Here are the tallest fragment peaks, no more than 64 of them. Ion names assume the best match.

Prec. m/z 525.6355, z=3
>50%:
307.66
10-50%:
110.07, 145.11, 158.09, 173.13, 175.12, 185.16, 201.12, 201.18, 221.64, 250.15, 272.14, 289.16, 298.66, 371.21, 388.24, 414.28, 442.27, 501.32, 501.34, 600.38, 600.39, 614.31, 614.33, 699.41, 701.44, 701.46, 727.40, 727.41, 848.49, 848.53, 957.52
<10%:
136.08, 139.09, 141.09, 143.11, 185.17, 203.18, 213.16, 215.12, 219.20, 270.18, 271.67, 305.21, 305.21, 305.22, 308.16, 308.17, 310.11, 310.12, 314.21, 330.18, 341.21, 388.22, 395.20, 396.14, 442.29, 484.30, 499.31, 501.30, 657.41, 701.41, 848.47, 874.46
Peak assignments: 110.07 -> imm. H, 158.09 -> y1-NH3, 175.12 -> y1, 201.12 -> int(TV), 215.12 -> y2-NH3, 221.64 -> b1 2+, 250.15 -> b2 2+, 270.18 -> int(LVG), 272.14 -> y3-NH3, 289.16 -> y3, 298.66 -> b3-H2O 2+, 307.66 -> b3 2+, 371.21 -> y4-NH3, 388.24 -> y4, 414.28 -> a1, 442.27 -> b1, 501.32 -> y5, 600.38 -> y6, 614.33 -> b3, 699.41 -> a4, 701.44 -> y7, 727.41 -> b4, 848.49 -> y8, 874.46 -> b5, 957.52 -> b6-H2O
Candidate sequences: {"[iTRAQ8plex]-HGDIFTVLVGGR": "very high, 99%"}
Mods: an iTRAQ 8-plex tag on the N-terminus | Formula: C64[13C]7H115N20[15N]O19 | Bonds covered: 10 of 11 | Protein's organism: Felis catus | Measured neutral mass: 1573.885 Da | Order not shown by the fragments: none

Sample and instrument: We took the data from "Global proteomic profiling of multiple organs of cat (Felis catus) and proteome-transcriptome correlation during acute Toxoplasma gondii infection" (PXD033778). Taxonomy: Felis catus. Recorded for this sample: time: 7 days post-infection. Digestion protease: trypsin. What were the spectra measured on? TripleTOF 5600.